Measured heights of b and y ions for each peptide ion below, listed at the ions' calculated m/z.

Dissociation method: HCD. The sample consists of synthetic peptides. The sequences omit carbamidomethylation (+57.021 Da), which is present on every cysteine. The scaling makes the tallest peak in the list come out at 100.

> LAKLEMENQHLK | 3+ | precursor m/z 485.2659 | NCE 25
147.113 = 13 <y1>
185.128 = 14 <b2>
260.197 = 11 <y2>
263.161 = 1 <y4^2+>
278.179 = 1 <b5^2+>
313.223 = 5 <b3>
320.182 = 9 <y5^2+>
343.699 = 3 <b6^2+>
384.704 = 3 <y6^2+>
397.256 = 11 <y3>
408.220 = 6 <b7^2+>
426.307 = 5 <b4>
450.224 = 10 <y7^2+>
465.242 = 2 <b8^2+>
514.745 = 7 <y8^2+>
525.314 = 7 <y4>
529.271 = 2 <b9^2+>
555.350 = 13 <b5>
571.287 = 29 <y9^2+>
597.800 = 14 <b10^2+>
635.335 = 94 <y10^2+>
639.357 = 25 <y5>
654.342 = 10 <b11^2+>
670.853 = 100 <y11^2+>
686.391 = 9 <b6>
768.400 = 13 <y6>
815.433 = 5 <b7>
899.440 = 8 <y7>
1028.483 = 5 <y8>
1057.535 = 2 <b9>
1141.567 = 7 <y9>

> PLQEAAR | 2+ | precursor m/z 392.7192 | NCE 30
175.119 = 77 <y1>
211.144 = 20 <b2>
246.156 = 5 <y2>
317.193 = 8 <y3>
339.203 = 7 <b3>
446.236 = 19 <y4>
574.294 = 100 <y5>
687.378 = 65 <y6>

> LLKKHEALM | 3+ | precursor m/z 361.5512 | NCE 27
150.058 = 100 <y1>
227.175 = 19 <b2>
242.186 = 5 <b4^2+>
263.142 = 4 <y2>
310.716 = 2 <b5^2+>
375.237 = 6 <b6^2+>
410.756 = 80 <b7^2+>
428.739 = 6 <y7^2+>
467.298 = 82 <b8^2+>
483.365 = 2 <b4>
485.281 = 15 <y8^2+>
600.281 = 1 <y5>
620.424 = 1 <b5>
728.376 = 2 <y6>
749.467 = 4 <b6>
820.504 = 32 <b7>
856.471 = 1 <y7>

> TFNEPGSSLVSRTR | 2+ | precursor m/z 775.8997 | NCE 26
175.119 = 11 <y1>
249.123 = 3 <b2>
363.166 = 5 <b3>
481.773 = 3 <y9^2+>
492.209 = 11 <b4>
530.299 = 100 <y10^2+>
594.820 = 4 <y11^2+>
651.842 = 9 <y12^2+>
725.376 = 3 <y13^2+>
1059.591 = 18 <y10>

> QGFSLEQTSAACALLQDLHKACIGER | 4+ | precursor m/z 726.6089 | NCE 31
175.119 = 20 <y1>
186.087 = 13 <b2>
333.156 = 14 <b3>
361.183 = 10 <y3>
417.219 = 4 <y7^2+>
420.188 = 7 <b4>
474.267 = 4 <y4>
485.748 = 9 <y8^2+>
518.280 = 4 <y13^3+>
533.272 = 12 <b5>
541.959 = 4 <y14^3+>
542.290 = 19 <y9^2+>
595.303 = 29 <y15^3+>
599.803 = 11 <y10^2+>
618.982 = 10 <y16^3+>
634.298 = 13 <y5>
642.661 = 9 <y17^3+>
662.314 = 22 <b6>
663.833 = 38 <y11^2+>
671.672 = 5 <y18^3+>
705.335 = 37 <y6>
720.375 = 92 <y12^2+>
776.917 = 73 <y13^2+>
790.373 = 14 <b7>
812.435 = 92 <y14^2+>
892.451 = 100 <y15^2+>
927.969 = 83 <y16^2+>
963.488 = 43 <y17^2+>
970.489 = 19 <y8>
1007.004 = 44 <y18^2+>
1049.490 = 8 <b10>
1057.528 = 30 <y19^2+>
1083.573 = 9 <y9>
1121.557 = 7 <y20^2+>
1198.600 = 9 <y10>
1326.658 = 6 <y11>
1439.742 = 4 <y12>

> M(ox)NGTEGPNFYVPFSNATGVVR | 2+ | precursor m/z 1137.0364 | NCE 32
175.119 = 4 <y1>
262.086 = 6 <b2>
274.187 = 2 <y2>
319.107 = 3 <b3>
420.155 = 3 <b4>
430.277 = 3 <y4>
531.325 = 3 <y5>
549.197 = 2 <b5>
602.362 = 3 <y6>
606.219 = 1 <b6>
716.405 = 3 <y7>
803.437 = 5 <y8>
817.315 = 2 <b8>
862.941 = 1 <y16^2+>
950.505 = 3 <y9>
964.383 = 1 <b9>
1047.558 = 100 <y10>
1146.627 = 19 <y11>
1226.515 = 1 <b11>
1309.690 = 16 <y12>
1456.758 = 7 <y13>
1570.801 = 2 <y14>
1667.854 = 8 <y15>
1724.875 = 10 <y16>
1853.918 = 2 <y17>
1954.966 = 1 <y18>

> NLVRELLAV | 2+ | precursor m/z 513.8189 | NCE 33
118.086 = 41 <y1>
189.123 = 53 <y2>
228.134 = 11 <b2>
302.207 = 2 <y3>
306.677 = 4 <b5^2+>
327.203 = 5 <b3>
363.219 = 5 <b6^2+>
419.761 = 2 <b7^2+>
483.304 = 4 <b4>
612.346 = 26 <b5>
700.435 = 14 <y6>
725.430 = 74 <b6>
799.504 = 44 <y7>
838.515 = 100 <b7>
909.552 = 53 <b8>
912.588 = 3 <y8>

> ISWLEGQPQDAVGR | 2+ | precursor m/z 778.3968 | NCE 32
175.119 = 3 <y1>
201.123 = 3 <b2>
232.140 = 13 <y2>
331.209 = 5 <y3>
371.696 = 3 <y7^2+>
387.203 = 21 <b3>
402.246 = 23 <y4>
500.287 = 4 <b4>
517.273 = 6 <y5>
528.757 = 1 <y10^2+>
585.299 = 2 <y11^2+>
629.329 = 2 <b5>
645.331 = 3 <y6>
678.339 = 1 <y12^2+>
686.351 = 1 <b6>
742.384 = 100 <y7>
814.409 = 2 <b7>
870.443 = 7 <y8>
927.464 = 58 <y9>
1056.507 = 46 <y10>
1169.591 = 20 <y11>
1225.585 = 1 <b11>
1324.653 = 1 <b12>
1355.670 = 2 <y12>
1442.702 = 2 <y13>

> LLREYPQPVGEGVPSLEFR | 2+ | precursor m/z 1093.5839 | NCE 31
175.119 = 39 <y1>
227.175 = 3 <b2>
322.187 = 100 <y2>
383.277 = 15 <b3>
451.230 = 5 <y3>
512.319 = 22 <b4>
643.841 = 3 <y12^2+>
670.354 = 4 <b12^2+>
675.382 = 18 <b5>
748.399 = 29 <y6>
756.396 = 5 <y14^2+>
847.467 = 3 <y7>
900.494 = 19 <b7>
904.489 = 49 <y8>
980.500 = 5 <y17^2+>
1033.531 = 3 <y9>
1090.553 = 15 <y10>
1096.615 = 12 <b9>
1282.679 = 25 <b11>
1286.674 = 30 <y12>
1438.769 = 24 <b13>
1511.785 = 27 <y14>
1674.849 = 9 <y15>
1864.980 = 9 <b17>

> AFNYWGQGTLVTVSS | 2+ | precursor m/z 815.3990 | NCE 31
106.050 = 6 <y1>
193.082 = 100 <y2>
219.113 = 38 <b2>
292.150 = 12 <y3>
333.156 = 83 <b3>
393.198 = 9 <y4>
496.219 = 42 <b4>
682.298 = 38 <b5>
739.320 = 13 <b6>
867.378 = 14 <b7>
924.400 = 7 <b8>
1025.448 = 16 <b9>
1138.532 = 16 <b10>

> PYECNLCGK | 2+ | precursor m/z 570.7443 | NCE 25
147.113 = 4 <y1>
204.134 = 14 <y2>
261.123 = 40 <b2>
364.165 = 19 <y3>
390.166 = 18 <b3>
440.686 = 1 <y7^2+>
477.249 = 5 <y4>
522.218 = 14 <y8^2+>
550.197 = 5 <b4>
591.292 = 8 <y5>
664.240 = 4 <b5>
751.323 = 35 <y6>
777.324 = 7 <b6>
880.365 = 100 <y7>
937.354 = 5 <b7>
994.376 = 1 <b8>
1043.428 = 61 <y8>

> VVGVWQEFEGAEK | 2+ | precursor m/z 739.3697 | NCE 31
147.113 = 10 <y1>
199.144 = 60 <b2>
256.166 = 86 <b3>
276.155 = 5 <y2>
347.193 = 3 <y3>
355.234 = 19 <b4>
404.214 = 24 <y4>
533.257 = 15 <y5>
541.313 = 9 <b5>
562.256 = 14 <y9^2+>
680.325 = 23 <y6>
689.836 = 3 <y12^2+>
809.368 = 37 <y7>
937.426 = 41 <y8>
1123.505 = 100 <y9>
1222.574 = 9 <y10>
1279.595 = 67 <y11>

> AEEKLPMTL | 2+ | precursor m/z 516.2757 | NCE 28
132.102 = 57 <y1>
201.087 = 65 <b2>
233.150 = 100 <y2>
334.684 = 19 <b6^2+>
364.190 = 4 <y3>
400.205 = 2 <b7^2+>
450.728 = 13 <b8^2+>
458.225 = 14 <b4>
461.243 = 50 <y4>
480.757 = 1 <y8^2+>
571.309 = 60 <b5>
574.327 = 12 <y5>
668.361 = 14 <b6>
702.422 = 15 <y6>
799.402 = 80 <b7>
831.464 = 61 <y7>
900.450 = 41 <b8>
960.507 = 5 <y8>

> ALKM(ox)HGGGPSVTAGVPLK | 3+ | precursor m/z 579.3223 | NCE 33
147.113 = 30 <y1>
185.128 = 11 <b2>
260.197 = 10 <y2>
343.216 = 2 <y7^2+>
357.250 = 100 <y3>
384.695 = 7 <b8^2+>
456.318 = 3 <y4>
476.737 = 12 <b10^2+>
484.792 = 5 <y10^2+>
513.340 = 20 <y5>
526.271 = 6 <b11^2+>
570.325 = 2 <y13^2+>
576.795 = 5 <b12^2+>
584.377 = 27 <y6>
597.318 = 4 <b5>
612.314 = 6 <b13^2+>
638.854 = 2 <y14^2+>
640.824 = 10 <b14^2+>
685.424 = 56 <y7>
690.359 = 6 <b15^2+>
711.361 = 2 <b7>
712.372 = 4 <y15^2+>
768.382 = 11 <b8>
776.419 = 8 <y16^2+>
784.493 = 9 <y8>
871.525 = 12 <y9>
952.467 = 2 <b10>
1051.535 = 3 <b11>